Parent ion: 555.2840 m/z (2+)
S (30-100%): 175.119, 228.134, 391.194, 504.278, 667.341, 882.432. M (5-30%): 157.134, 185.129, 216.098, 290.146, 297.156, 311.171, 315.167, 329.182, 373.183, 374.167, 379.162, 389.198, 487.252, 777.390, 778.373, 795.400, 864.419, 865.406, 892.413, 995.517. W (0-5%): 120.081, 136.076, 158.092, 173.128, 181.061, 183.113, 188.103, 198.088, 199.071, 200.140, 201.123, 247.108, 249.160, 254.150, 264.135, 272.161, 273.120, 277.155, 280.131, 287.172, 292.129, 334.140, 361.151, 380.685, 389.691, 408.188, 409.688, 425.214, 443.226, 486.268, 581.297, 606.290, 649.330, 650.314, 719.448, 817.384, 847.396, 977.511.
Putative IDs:
* [+43.0058]-ALSQYLTDR, confident, 99%
Modified residues: carbamylation on the N-terminus | Elemental formula: C47H76N14O17 | Monoisotopic mass: 1108.5513 Da | Explained intensity: 89% | Protein: Perforin-1 (PRF1, P14222) | Position in protein: 363-371 | Organism: Homo sapiens
Fragment matches: y(7)+ (882.432) | y(5)+ (667.341) | y(1)+ (175.119) | y(4)+ (504.278) | b(2)+ (228.134) | y(3)+ (391.194) | y(6)+ (795.400) | internal SQ (216.098) | y(8)+ (995.517) | y(6)-NH3+ (778.373) | b(3)-H2O+ (297.156) | y(2)+ (290.146) | y(7)-H2O+ (864.419) | internal SQY (379.162) | b(3)+ (315.167) | y(6)-H2O++ (389.198) | y(6)-H2O+ (777.390) | y(3)-H2O+ (373.183) | y(3)-NH3+ (374.167) | internal LSQ (329.182) | y(7)-NH3+ (865.406) | internal LSQ-H2O (311.171) | y(4)-NH3+ (487.252) | y(2)-NH3+ (273.120) | y(4)-H2O+ (486.268) | a(2)+ (200.140) | y(5)-H2O+ (649.330) | b(5)+ (606.290) | internal YL-CO (249.160) | internal LS (201.123) | internal YL (277.155) | internal QY (292.129) | b(4)+ (443.226) | immonium Y (136.076) | internal QY-CO (264.135) | y(5)-NH3+ (650.314) | y(1)-NH3+ (158.092) | y(8)-H2O+ (977.511) | b(4)-H2O+ (425.214) | internal LS-H2O (183.113) | a(3)+ (287.172) | internal SQ-CO (188.103) | internal SQ-H2O (198.088) | internal SQY-H2O (361.151) | internal LS-CO (173.128) | y(6)-NH3++ (389.691)

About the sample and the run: The sample analysed here came from Homo sapiens. The digest was prepared with trypsin. Tandem mass spectra were obtained by HCD.